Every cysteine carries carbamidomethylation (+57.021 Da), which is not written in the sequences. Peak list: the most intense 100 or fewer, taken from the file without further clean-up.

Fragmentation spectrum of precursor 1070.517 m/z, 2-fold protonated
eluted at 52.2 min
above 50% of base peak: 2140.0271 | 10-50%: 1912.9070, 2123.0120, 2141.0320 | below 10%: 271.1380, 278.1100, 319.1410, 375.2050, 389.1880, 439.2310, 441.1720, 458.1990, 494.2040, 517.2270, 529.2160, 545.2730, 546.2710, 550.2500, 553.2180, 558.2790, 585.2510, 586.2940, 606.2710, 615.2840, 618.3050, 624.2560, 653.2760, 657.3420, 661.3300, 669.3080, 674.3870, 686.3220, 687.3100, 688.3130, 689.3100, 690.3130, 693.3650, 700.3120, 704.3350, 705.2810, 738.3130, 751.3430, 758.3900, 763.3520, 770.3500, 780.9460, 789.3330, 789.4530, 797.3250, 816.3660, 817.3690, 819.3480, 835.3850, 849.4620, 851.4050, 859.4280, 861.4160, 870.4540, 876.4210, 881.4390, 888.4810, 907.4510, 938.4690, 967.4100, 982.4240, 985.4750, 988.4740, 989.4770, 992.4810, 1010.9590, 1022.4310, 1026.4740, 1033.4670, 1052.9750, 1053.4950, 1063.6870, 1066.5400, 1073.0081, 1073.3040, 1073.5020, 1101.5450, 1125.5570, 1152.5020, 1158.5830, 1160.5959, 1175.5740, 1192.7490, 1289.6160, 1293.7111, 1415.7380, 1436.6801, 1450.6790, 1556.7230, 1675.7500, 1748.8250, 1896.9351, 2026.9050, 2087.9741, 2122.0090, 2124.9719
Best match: INFGNGTFMGIETTAFYTR [0.99]
Formula: C97H142N24O29S
Intensity explained: 64%
Protein: Outer membrane receptor for ferrienterochelin and colicins (SAMN05444388_108106, A0A1M5RDD6)
Residues: 526-544
Organism: Flavobacterium johnsoniae
Order not fixed by the main ion series: G4-N5, G6-T7, Y17-R19
Interpreted peaks: internal-NFG = 319.1410, b3 = 375.2050, y3 = 439.2310, b5 = 546.2710, y4 = 586.2940, y5 = 657.3420, b7-H2O = 686.3220, b7-NH3 = 687.3100, b7-NH3+i = 688.3130, b7 = 704.3350, y6 = 758.3900, b8 = 851.4050, y7 = 859.4280, y8 = 988.4740, y8+i = 989.4770, b10-NH3 = 1022.4310, y9 = 1101.5450, y10 = 1158.5830, y11 = 1289.6160, y12 = 1436.6801, y16-NH3 = 1748.8250, y17 = 1912.9070, y18 = 2026.9050, parent = 2140.0271, parent+i = 2141.0320

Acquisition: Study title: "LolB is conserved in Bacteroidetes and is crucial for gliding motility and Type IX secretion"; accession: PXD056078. Origin (species): Flavobacterium johnsoniae. Protease: trypsin. Instrument used: timsTOF Pro.